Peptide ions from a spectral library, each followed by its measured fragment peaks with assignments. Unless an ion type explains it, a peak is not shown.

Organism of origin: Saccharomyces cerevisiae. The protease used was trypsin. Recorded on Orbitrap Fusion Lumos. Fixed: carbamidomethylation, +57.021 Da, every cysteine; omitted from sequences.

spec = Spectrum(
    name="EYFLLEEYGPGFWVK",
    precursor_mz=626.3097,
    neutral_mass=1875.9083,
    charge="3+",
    moz=np.array([155.081, 159.092, 199.180, 215.139, 227.175, 233.165, 241.082, 243.134, 246.181, 259.092, 261.160, 265.118, 275.102, 293.113, 302.150, 334.155, 356.218, 367.205, 372.176, 391.177, 395.716, 404.145, 422.156, 422.171, 424.223, 432.260, 440.181, 485.260, 488.229, 503.286, 525.271, 535.255, 553.266, 579.329, 587.298, 636.350, 648.339, 666.349, 733.403, 767.397, 777.380, 790.424, 795.392, 906.424, 924.434, 953.487, 1064.519, 1082.529, 1211.571, 1324.655]),
    int=np.array([44, 51, 54, 64, 53, 86, 60, 155, 93, 89, 93, 242, 89, 170, 91, 37, 59, 700, 100, 50, 121, 39, 37, 354, 56, 194, 252, 37, 119, 40, 49, 246, 172, 108, 112, 352, 113, 108, 851, 48, 50, 999, 127, 43, 121, 391, 38, 132, 92, 41]),
    label=["GP internal", "immonium W", "LL-CO internal", "LE-CO internal", "LL internal", "FL-CO internal", "EE-H2O internal", "LE internal", "y2", "EE internal", "FL internal", "a2", "b2-H2O", "b2", "PGF internal", "FW internal", "LLE internal", "y6²⁺", "LEE internal", "GFW internal", "y7²⁺", "EEY-H2O internal", "EEY internal", "b3-H2O", "YFL internal", "y3", "b3", "LLEE internal", "PGFW internal", "FLLE internal", "a4", "b4-H2O", "b4", "y4", "PGFWV internal", "y5", "b5-H2O", "b5", "y6", "a6", "b6-H2O", "y7", "b6", "b7-H2O", "b7", "y8", "y9-H2O", "y9", "y10", "y11"]
)
Chance of being right: 0.99

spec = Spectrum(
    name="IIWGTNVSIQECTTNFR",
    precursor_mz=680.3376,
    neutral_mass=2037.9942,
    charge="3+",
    moz=np.array([159.092, 173.128, 175.119, 199.180, 201.123, 227.175, 262.084, 322.188, 519.228, 537.278, 638.326, 784.436, 798.357, 853.456, 909.389, 927.399, 1038.437, 1055.457, 1168.542, 1255.569, 1256.577, 1354.644]),
    int=np.array([212, 302, 238, 687, 334, 332, 101, 175, 369, 428, 679, 272, 773, 166, 367, 999, 320, 811, 244, 203, 222, 159]),
    label=["immonium W", "SI-CO internal", "y1", "a2", "SI internal", "b2", "CT internal", "y2", "y8-H2O²⁺", "y4", "y5", "b7", "y6", "b8-H2O", "y7-H2O", "y7", "y8-NH3", "y8", "y9", "y10", "y10 iso1", "y11"]
)
Chance of being right: 0.99

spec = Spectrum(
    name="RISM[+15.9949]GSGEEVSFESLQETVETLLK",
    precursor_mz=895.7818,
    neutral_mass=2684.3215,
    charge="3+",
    moz=np.array([173.128, 201.123, 207.112, 235.107, 258.108, 260.196, 277.118, 346.139, 364.150, 373.280, 474.328, 482.213, 521.792, 566.258, 603.371, 648.313, 702.438, 705.335, 803.487, 834.377, 899.421, 914.519, 932.529, 963.419, 998.490, 1034.493, 1042.578, 1043.562, 1060.587, 1062.487, 1085.520, 1121.525, 1131.509, 1149.519, 1173.672, 1260.704, 1296.588, 1361.632, 1389.746, 1425.629, 1494.652, 1512.661, 1536.816, 1623.845, 1625.747]),
    int=np.array([163, 117, 249, 199, 91, 155, 136, 119, 112, 150, 342, 155, 146, 219, 314, 169, 193, 125, 519, 418, 236, 112, 601, 999, 170, 142, 102, 277, 574, 801, 134, 82, 515, 519, 189, 451, 133, 94, 228, 167, 164, 104, 107, 124, 130]),
    label=["IS-CO internal", "IS internal", "SF-CO internal", "SF internal", "QE internal", "y2", "FE internal", "SFE-H2O internal", "SFE internal", "y3", "y4", "b9²⁺", "y9-H2O²⁺", "b11-H2O²⁺", "y5", "b6", "y6", "b7", "y7", "b8", "b9-CH4SO", "y8-H2O", "y8", "b9", "b10-CH4SO", "a10", "y9-H2O", "y9-NH3", "y9", "b10", "b11-CH4SO", "a11", "b11-H2O", "b11", "y10", "y11", "b12", "b13-CH4SO", "y12", "b13", "b14-H2O", "b14", "y13", "y14", "b15"]
)
Chance of being right: 0.99

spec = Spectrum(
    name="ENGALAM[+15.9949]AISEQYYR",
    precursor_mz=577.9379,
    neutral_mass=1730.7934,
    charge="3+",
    moz=np.array([175.119, 283.103, 290.117, 338.182, 354.141, 403.201, 467.225, 501.246, 538.262, 629.304, 685.297, 703.307, 758.346, 774.344, 845.378, 958.462, 1029.499]),
    int=np.array([132, 60, 51, 65, 71, 52, 69, 86, 84, 189, 52, 53, 139, 87, 999, 130, 116]),
    label=["y1", "b3-H2O", "AM[+15.9949]A internal", "y2", "b4-H2O", "ALAM[+15.9949] internal", "b5-H2O", "y3", "b6-H2O", "y4", "b7-H2O", "b7", "y5", "b8", "y6", "y7", "y8"]
)
Chance of being right: 0.99